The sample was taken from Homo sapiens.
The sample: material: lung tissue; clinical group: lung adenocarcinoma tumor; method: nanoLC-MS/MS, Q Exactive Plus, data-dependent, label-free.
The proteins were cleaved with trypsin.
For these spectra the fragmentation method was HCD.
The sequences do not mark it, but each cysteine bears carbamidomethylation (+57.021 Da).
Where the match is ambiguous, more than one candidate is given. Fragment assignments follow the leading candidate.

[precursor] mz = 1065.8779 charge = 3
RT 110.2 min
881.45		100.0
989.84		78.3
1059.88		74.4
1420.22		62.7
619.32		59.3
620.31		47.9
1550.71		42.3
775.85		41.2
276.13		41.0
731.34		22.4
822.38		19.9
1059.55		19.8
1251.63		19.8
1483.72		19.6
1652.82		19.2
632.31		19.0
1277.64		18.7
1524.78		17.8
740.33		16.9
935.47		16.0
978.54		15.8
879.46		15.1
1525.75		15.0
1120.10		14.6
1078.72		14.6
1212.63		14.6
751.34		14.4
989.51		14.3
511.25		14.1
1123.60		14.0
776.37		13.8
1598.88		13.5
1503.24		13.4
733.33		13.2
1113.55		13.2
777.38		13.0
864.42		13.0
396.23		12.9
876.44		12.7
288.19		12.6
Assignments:
ion	m/z
y7	881.45
y25+++ isotope	989.84
parent-NH3+++	1059.88
parent-H2O+++	1059.55
y10	1251.63
y13	1652.82
y12	1524.78
y18++	1120.10
y20++	1212.63
y25+++	989.51
b5-H2O	511.25
y9	1123.60
y7-NH3	864.42
b4-H2O	396.23
y14++	876.44
Best match: EVKGDLENAFLNLVQCIQNKPLYFADR at M+1
Conf.: 0.40
Not ruled out: EVKGDLEN(deam)AFLNLVQCIQNKPLYFADR (0.40); EVKGDLENAFLN(deam)LVQCIQNKPLYFADR (0.10)
Protein: Annexin A2 (ANXA2, P07355); Residues: 247-273; Species: Homo sapiens